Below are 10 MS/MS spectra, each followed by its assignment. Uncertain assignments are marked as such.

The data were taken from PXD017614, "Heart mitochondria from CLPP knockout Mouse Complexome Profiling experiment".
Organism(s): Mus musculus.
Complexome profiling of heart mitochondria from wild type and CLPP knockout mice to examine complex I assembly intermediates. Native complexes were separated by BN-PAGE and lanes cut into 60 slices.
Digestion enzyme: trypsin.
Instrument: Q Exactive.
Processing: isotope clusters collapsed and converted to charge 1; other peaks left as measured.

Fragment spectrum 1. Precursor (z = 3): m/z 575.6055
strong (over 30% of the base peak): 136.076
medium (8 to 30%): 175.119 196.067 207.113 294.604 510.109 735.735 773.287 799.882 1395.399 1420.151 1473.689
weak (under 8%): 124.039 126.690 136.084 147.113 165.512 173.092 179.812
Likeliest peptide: unidentified

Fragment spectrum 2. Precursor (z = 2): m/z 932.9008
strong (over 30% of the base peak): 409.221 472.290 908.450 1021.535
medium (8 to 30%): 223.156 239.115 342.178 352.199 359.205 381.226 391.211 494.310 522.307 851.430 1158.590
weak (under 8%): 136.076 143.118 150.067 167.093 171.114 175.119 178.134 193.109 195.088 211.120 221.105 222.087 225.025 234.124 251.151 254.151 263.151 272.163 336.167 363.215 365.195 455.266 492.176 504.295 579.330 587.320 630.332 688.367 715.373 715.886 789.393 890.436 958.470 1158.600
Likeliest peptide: no reliable match

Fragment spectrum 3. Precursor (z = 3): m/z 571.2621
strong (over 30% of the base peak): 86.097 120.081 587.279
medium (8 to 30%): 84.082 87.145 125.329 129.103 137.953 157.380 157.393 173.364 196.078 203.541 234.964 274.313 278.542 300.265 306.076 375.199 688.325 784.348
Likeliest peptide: unidentified

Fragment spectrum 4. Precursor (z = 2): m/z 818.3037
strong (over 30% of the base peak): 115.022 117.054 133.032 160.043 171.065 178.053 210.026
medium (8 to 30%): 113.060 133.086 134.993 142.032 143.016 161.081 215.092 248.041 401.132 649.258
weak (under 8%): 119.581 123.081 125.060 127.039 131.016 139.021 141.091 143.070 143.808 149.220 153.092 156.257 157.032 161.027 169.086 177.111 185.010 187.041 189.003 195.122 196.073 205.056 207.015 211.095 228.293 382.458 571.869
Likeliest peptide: unknown

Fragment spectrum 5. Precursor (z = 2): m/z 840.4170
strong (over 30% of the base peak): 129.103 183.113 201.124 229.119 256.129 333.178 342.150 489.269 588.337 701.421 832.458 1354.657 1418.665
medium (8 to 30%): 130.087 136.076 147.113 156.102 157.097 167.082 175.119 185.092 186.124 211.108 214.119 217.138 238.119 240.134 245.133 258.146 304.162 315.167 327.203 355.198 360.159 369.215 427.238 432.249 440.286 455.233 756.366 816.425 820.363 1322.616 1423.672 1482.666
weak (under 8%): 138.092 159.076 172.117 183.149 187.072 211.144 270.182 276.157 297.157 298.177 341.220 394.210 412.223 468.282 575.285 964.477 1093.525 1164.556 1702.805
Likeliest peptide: SLDLSEAC[+57.0215]RTSALEK
How sure: 0.60
Not ruled out: n/a
Matched peaks:
  129.10 y1-H2O
  130.09 y1-NH3
  147.11 y1
  183.11 b2-H2O
  201.12 b2
  258.15 y2-H2O
  276.16 y2
  964.48 y8
  1164.56 y10

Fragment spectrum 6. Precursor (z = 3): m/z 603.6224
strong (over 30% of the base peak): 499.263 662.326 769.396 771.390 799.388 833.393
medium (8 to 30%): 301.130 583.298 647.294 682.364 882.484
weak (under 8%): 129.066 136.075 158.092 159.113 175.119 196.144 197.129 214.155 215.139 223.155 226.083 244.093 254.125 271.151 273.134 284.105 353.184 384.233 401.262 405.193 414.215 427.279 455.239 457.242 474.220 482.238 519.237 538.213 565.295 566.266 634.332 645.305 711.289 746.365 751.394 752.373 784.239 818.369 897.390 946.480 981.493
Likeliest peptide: NRLDYHISVQNM[+15.9949]M[+15.9949]R
How sure: 0.99
Not ruled out: n/a
Modifications: oxidation on M12 and oxidation on M13
Bonds covered: 8 of 13
Source protein: ATP synthase peripheral stalk subunit b, mitochondrial (Atp5pb, Q9CQQ7)
Matched peaks:
  136.08 imm Y
  158.09 y1-NH3
  175.12 y1
  254.13 b2-NH3
  271.15 b2
  273.13 int(YH-CO)
  301.13 int(YH)
  384.23 b3
  405.19 y3-CH4SO
  414.22 int(YHI)
  482.24 b4-NH3
  499.26 b4
  519.24 y4-CH4SO
  634.33 a5
  645.31 b5-NH3
  647.29 y10-NH3^2
  662.33 b5
  711.29 y5
  746.37 y6-CH4SO
  771.39 a6
  799.39 b6
  833.39 y7-CH4SO
  897.39 y7
  946.48 y8-CH4SO
  981.49 b8-H2O

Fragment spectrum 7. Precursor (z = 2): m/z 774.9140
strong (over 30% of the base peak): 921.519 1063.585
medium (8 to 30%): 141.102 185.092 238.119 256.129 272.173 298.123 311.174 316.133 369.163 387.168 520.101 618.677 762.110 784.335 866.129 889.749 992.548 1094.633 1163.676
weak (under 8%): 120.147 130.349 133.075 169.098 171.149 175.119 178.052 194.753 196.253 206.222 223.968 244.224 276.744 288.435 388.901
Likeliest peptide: APSMVAAAVTYSKPR
How sure: 0.99
Not ruled out: n/a
Modifications: none
Bonds covered: 8 of 14
Source protein: ATP synthase F(0) complex subunit g, mitochondrial (Atp5mg, Q9CPQ8)
Matched peaks:
  141.10 a2
  169.10 b2
  175.12 y1
  185.09 int(PS)
  238.12 b3-H2O
  256.13 b3
  272.17 y2
  298.12 int(PSM-H2O)
  316.13 int(PSM)
  369.16 b4-H2O
  387.17 b4
  921.52 y8
  992.55 y9
  1063.59 y10

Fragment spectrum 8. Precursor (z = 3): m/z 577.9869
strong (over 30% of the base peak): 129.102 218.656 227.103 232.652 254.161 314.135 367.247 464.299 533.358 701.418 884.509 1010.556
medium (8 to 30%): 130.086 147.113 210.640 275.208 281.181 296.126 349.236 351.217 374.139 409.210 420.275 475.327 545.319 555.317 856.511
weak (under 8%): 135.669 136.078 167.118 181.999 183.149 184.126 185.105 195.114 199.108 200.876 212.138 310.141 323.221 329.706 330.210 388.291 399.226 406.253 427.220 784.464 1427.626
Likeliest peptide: LPRPPPPEM[+15.9949]PESLKK
How sure: 0.99
Not ruled out: n/a
Modifications: oxidation on M9
Bonds covered: 10 of 14
Source protein: Solute carrier family 25 member 3 (Slc25a3, Q8VEM8)
Matched peaks:
  129.10 y1-H2O
  130.09 y1-NH3
  147.11 y1
  167.12 int(PP-CO)
  183.15 a2
  184.13 b3^2
  195.11 int(PP)
  199.11 int(PE-CO)
  227.10 int(PE)
  232.65 b4^2
  254.16 int(PR)
  275.21 y2
  281.18 b5^2
  296.13 int(PES-H2O)
  314.14 int(PES)
  329.71 b6^2
  349.24 b3-H2O
  351.22 y6^2
  367.25 b3
  374.14 int(PEM[+15.9949])
  388.29 y3
  427.22 int(PESL)
  464.30 b4
  475.33 y4
  545.32 int(PRPPP)
  555.32 int(PESLK)
  701.42 y6
  856.51 a8
  884.51 b8
  1010.56 y9-CH4SO

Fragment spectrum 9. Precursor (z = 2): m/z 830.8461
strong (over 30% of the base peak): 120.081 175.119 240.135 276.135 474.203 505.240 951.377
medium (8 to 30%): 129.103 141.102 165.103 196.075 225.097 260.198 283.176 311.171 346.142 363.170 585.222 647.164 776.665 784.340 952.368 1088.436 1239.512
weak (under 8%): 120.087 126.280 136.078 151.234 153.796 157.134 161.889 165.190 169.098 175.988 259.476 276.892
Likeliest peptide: [-17.0265]-QSFQVHSDEDNSER
How sure: 0.90
Not ruled out: n/a
Modifications: cyclisation to pyroglutamate on the N-terminus
Bonds covered: 6 of 13
Source protein: LYR motif-containing protein 9 (Lyrm9, Q3UN90)
Matched peaks:
  120.08 imm F
  175.12 y1
  276.14 int(FQ)
  346.14 b3
  363.17 int(SFQ)
  474.20 b4
  505.24 y4
  951.38 y8
  1088.44 y9

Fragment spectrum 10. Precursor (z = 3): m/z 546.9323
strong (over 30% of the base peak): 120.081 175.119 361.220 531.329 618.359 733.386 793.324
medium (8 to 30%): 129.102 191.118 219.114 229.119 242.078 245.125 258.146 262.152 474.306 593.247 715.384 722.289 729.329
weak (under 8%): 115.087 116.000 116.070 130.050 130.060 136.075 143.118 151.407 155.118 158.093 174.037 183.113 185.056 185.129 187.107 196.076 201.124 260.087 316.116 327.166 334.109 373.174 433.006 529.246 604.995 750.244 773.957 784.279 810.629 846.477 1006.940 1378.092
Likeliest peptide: KMM[+15.9949]ADEALDSGLVSR
How sure: 0.60
Not ruled out: KM[+15.9949]MADEALDSGLVSR (confidence 0.40)
The site of the modification is ambiguous.
Source protein: Delta(3,5)-Delta(2,4)-dienoyl-CoA isomerase, mitochondrial (Ech1, O35459)
Matched peaks (first sequence):
  158.09 y1-NH3
  175.12 y1
  185.13 int(AL)
  187.11 int(VS)
  201.12 int(LD-CO)
  229.12 int(LD)
  242.08 int(DSG-H2O)
  245.13 y2-NH3
  258.15 int(SGL)
  260.09 int(DSG)
  262.15 y2
  316.12 int(ADE)
  334.11 int(M[+15.9949]AD)
  361.22 y3
  373.17 int(LDSG)
  474.31 y4
  529.25 b5-CH4SO
  531.33 y5
  593.25 b5
  618.36 y6
  715.38 y7-H2O
  722.29 b6
  729.33 b7-CH4SO
  733.39 y7
  793.32 b7
  846.48 y8